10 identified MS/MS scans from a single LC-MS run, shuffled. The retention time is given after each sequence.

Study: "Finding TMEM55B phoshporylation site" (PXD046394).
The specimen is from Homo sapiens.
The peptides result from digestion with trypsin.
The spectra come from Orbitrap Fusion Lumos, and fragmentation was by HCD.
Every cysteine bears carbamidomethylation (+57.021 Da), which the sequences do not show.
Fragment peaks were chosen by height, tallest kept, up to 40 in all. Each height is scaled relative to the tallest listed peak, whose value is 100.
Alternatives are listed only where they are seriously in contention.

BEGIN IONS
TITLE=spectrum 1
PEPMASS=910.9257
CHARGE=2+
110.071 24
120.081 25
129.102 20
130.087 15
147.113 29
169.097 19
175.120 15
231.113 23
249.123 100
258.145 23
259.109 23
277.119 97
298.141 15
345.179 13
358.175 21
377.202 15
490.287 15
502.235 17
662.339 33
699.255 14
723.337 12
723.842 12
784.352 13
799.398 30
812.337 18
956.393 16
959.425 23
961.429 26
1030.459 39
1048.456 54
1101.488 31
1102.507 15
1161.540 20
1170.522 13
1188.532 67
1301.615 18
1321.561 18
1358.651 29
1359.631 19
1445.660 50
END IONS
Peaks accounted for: {"y1": 147.113, "y3": 377.202, "y4": 490.287, "y6": 662.339, "y7": 799.398, "y8": 959.425, "y9": 1030.459, "y10": 1101.488, "y11": 1188.532, "y12": 1301.615, "y13": 1358.651, "y14": 1445.660, "y14++": 723.337, "b2": 277.119, "y1-H2O": 129.102, "y1-NH3": 130.087, "y2-H2O": 258.145, "y11-H2O": 1170.522, "b2-H2O": 259.109, "b3-H2O": 358.175, "b5-H2O": 502.235, "a2": 249.123, "int(SGLS)": 345.179, "imm. H": 110.071, "imm. F": 120.081, "y14++ M+1": 723.842}
Putative IDs:
#1 EFVSGLSAACHGDLTEK (99%)
Retention time: 26.9 min

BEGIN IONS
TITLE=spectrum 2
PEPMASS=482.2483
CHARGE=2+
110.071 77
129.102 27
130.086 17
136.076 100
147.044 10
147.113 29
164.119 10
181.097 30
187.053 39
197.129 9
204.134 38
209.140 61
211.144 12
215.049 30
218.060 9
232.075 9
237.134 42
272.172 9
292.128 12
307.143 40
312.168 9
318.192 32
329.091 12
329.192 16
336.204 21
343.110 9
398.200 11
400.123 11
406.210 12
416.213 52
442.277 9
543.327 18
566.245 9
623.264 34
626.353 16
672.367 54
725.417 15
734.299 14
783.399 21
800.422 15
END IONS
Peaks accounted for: {"y2": 272.172, "y3": 329.192, "y4": 442.277, "y5": 543.327, "y6": 672.367, "y7": 800.422, "b2": 292.128, "y3-NH3": 312.168, "y7-NH3": 783.399, "imm. Y": 136.076}
Putative IDs:
#1 YQETLGPR (99%)
Probable second peptide in the scan: HVVPLPDGK (2+, m/z 481.28): y1 147.113, y2 204.134, b2 237.134, b3 336.204, y4 416.213, y6 626.353, y7 725.417
Retention time: 22.0 min

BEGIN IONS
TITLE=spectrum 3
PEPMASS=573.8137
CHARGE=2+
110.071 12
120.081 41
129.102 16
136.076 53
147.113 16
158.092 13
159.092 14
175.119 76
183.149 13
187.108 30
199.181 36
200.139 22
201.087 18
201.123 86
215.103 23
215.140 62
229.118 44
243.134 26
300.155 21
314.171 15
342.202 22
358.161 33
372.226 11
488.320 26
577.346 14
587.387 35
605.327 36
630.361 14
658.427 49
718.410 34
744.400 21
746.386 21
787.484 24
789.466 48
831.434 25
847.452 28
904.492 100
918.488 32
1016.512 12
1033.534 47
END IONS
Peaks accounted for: {"y1": 175.119, "y4": 488.320, "y5": 587.387, "y6": 658.427, "y7": 789.466, "y8": 904.492, "y9": 1033.534, "b2": 243.134, "b3": 358.161, "y1-NH3": 158.092, "y9-NH3": 1016.512, "a2": 215.140, "int(VS)": 187.108, "int(SL)": 201.123}
Putative IDs:
#1 IEDMAVSLIR (99%)
Retention time: 31.0 min

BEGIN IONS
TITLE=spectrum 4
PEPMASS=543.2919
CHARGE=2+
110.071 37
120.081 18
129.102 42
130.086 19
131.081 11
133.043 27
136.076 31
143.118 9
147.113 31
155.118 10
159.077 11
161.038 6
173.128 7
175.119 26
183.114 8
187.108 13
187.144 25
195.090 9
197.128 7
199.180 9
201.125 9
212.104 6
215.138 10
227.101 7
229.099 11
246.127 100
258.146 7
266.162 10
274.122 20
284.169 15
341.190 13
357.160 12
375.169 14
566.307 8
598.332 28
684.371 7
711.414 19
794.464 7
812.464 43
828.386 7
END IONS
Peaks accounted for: {"y1": 147.113, "y2": 284.169, "y3": 341.190, "y6": 598.332, "y7": 711.414, "y8": 812.464, "b2": 274.122, "b3": 375.169, "y1-H2O": 129.102, "y1-NH3": 130.086, "y2-H2O": 266.162, "b3-H2O": 357.160, "a1": 133.043, "a2": 246.127, "int(SL-CO)": 173.128, "int(SL-H2O)": 183.114, "int(LT-CO)": 187.144, "int(GH)": 195.090, "int(LT-H2O)": 197.128, "int(SL)": 201.125, "int(LT)": 215.138, "int(LGS)": 258.146, "imm. H": 110.071}
Putative IDs:
#1 CLTLGSLGHK (99%)
Retention time: 24.5 min

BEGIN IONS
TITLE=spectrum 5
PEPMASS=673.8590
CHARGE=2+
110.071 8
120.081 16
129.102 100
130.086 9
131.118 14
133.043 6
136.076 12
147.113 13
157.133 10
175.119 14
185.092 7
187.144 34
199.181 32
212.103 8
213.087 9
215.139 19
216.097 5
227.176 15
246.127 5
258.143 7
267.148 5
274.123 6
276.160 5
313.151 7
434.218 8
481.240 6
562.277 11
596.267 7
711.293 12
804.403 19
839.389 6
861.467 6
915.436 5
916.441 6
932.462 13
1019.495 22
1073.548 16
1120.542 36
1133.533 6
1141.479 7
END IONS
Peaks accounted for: {"y1": 175.119, "y3": 434.218, "y4": 562.277, "y6": 804.403, "y7": 932.462, "y8": 1019.495, "y9": 1120.542, "b2": 227.176, "y7-NH3": 915.436, "a2": 199.181, "y7-NH3 M+1": 916.441}
Putative IDs:
#1 LLTSQELQMQR (99%)
Probable second peptide in the scan: TIFFKDDGNYK (2+, m/z 674.33): y1 147.113, b2 215.139, y4 481.240, y5 596.267, y6 711.293, y7 839.389, y9 1133.533
Retention time: 26.7 min

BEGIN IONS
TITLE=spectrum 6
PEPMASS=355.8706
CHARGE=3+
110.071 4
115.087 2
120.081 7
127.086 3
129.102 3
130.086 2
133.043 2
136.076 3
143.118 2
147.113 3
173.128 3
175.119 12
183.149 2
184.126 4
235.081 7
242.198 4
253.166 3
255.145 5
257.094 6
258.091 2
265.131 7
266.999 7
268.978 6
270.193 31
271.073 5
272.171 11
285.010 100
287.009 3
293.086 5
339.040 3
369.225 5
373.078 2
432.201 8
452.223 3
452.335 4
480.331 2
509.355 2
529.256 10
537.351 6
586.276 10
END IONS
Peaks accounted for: {"y1": 175.119, "y2": 272.171, "y3": 432.201, "y4": 529.256, "y4++": 265.131, "y5": 586.276, "b2": 270.193, "b3++": 184.126, "b4": 480.331, "b5": 537.351, "y2-NH3": 255.145, "b2-NH3": 253.166, "b2-NH3++": 127.086, "a2": 242.198, "a4": 452.335, "a5": 509.355, "imm. C(cam)": 133.043}
Putative IDs:
#1 RLPLGPCPR (99%)
Retention time: 22.6 min

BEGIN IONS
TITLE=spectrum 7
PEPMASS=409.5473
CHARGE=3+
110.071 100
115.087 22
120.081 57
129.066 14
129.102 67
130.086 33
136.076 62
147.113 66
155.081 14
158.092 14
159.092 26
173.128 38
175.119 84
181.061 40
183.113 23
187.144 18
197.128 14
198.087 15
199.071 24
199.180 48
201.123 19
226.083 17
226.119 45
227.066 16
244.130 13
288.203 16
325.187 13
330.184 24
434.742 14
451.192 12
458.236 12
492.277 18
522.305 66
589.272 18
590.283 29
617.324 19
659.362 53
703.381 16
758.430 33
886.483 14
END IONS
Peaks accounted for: {"y1": 175.119, "y2": 288.203, "y4": 522.305, "y5": 659.362, "y5++": 330.184, "y6": 758.430, "y7": 886.483, "y8++": 492.277, "y1-NH3": 158.092, "y7-H2O++": 434.742, "b2-H2O": 226.083, "b2-NH3": 227.066, "b4-H2O": 451.192, "int(PQ)": 226.119, "int(PQV)": 325.187, "imm. H": 110.071, "imm. F": 120.081}
Putative IDs:
#1 QDPQVHSFIR (99%)
Retention time: 23.5 min

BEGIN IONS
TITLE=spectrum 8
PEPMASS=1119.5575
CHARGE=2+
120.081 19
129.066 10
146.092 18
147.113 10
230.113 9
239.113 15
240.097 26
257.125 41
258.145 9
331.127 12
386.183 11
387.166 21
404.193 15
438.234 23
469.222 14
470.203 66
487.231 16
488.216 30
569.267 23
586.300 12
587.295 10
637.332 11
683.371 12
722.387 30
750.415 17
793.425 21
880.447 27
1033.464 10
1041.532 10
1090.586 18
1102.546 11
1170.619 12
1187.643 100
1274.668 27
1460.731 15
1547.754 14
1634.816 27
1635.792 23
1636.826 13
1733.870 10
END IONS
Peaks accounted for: {"y1": 147.113, "y3": 438.234, "y6": 722.387, "y7": 793.425, "y8": 880.447, "y10": 1090.586, "y11": 1187.643, "y12": 1274.668, "y14": 1460.731, "y15": 1547.754, "y16": 1634.816, "y17": 1733.870, "b2": 257.125, "b3": 404.193, "y2-NH3": 258.145, "y11-NH3": 1170.619, "b2-H2O": 239.113, "b2-NH3": 240.097, "b3-H2O": 386.183, "b3-NH3": 387.166, "b4-H2O": 487.231, "b4-NH3": 488.216, "b5-H2O": 586.300, "b10-H2O": 1033.464, "int(AG)": 129.066, "imm. F": 120.081}
Putative IDs:
#1 QQFTVSSGESPPLSAGNIYQK (99%)
Retention time: 29.8 min

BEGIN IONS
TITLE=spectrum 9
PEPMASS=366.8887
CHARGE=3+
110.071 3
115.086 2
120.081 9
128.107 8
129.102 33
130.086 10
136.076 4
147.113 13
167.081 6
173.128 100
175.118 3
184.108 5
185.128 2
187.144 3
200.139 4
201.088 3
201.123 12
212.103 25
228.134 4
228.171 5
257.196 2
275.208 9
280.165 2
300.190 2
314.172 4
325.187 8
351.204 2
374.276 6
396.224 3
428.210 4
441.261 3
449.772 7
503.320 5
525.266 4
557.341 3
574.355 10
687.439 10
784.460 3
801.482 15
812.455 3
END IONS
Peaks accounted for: {"y1": 147.113, "y2": 275.208, "y3": 374.276, "y4": 503.320, "y5": 574.355, "y6": 687.439, "y7": 801.482, "y8++": 449.772, "b2": 201.123, "y1-H2O": 129.102, "y1-NH3": 130.086, "y2-H2O": 257.196, "y7-NH3": 784.460, "y8-NH3++": 441.261, "b3-H2O": 280.165, "a2": 173.128, "int(PN-CO)": 184.108, "int(LA)": 185.128, "int(NL-CO)": 200.139, "int(AE)": 201.088, "int(PN)": 212.103, "int(NL)": 228.134, "int(VK)": 228.171, "int(LAE)": 314.172, "int(IPN)": 325.187, "int(PNLA)": 396.224, "int(PNLAE)": 525.266}
Putative IDs:
#1 SIPNLAEVKK (99%)
Retention time: 23.5 min

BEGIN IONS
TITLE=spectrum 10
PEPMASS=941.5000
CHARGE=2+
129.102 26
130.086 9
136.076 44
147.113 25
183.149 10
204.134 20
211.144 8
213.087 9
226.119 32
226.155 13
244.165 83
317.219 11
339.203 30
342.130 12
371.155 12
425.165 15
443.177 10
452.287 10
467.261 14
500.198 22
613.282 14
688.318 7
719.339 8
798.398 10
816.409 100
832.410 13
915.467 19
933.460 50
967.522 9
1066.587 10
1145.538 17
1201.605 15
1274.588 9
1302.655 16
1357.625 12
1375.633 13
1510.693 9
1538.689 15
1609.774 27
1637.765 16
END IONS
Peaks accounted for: {"y1": 147.113, "y2": 204.134, "y3": 317.219, "y8": 816.409, "y12": 1201.605, "y13": 1302.655, "b2": 211.144, "b3": 339.203, "b4": 452.287, "b9": 967.522, "b10": 1066.587, "y1-H2O": 129.102, "y1-NH3": 130.086, "y8-H2O": 798.398, "a2": 183.149, "int(PSGE)": 371.155, "int(PQLQ)": 467.261, "int(PSGEE)": 500.198, "int(PSGEEI)": 613.282}
Putative IDs:
#1 LPQLQTSAQVPSGEEIGK (99%)
Retention time: 28.6 min